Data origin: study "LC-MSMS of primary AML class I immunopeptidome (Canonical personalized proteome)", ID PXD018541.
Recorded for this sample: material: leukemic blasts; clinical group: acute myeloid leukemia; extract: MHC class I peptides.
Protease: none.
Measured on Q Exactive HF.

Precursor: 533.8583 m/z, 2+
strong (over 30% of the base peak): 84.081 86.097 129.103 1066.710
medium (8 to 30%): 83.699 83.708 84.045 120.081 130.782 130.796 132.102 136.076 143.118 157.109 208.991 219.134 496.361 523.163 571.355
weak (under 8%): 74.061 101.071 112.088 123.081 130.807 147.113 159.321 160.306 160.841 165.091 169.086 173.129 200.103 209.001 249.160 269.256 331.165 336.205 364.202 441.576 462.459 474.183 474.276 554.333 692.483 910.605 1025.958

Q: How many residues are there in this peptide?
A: It has 9 residues.

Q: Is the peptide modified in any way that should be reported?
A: No, none.

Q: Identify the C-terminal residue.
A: V = valine.

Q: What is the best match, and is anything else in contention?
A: RLLIPVRTV 0.98

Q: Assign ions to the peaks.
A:
- 74.061: T immonium
- 86.097: L/I immonium
- 112.088: R-NH3 immonium
- 219.134: y2
- 496.361: b4
- 554.333: y5-NH3
- 571.355: y5
- 692.483: b6
- 910.605: y8
- 1066.710: prec

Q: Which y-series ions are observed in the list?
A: y2, y5 and y8.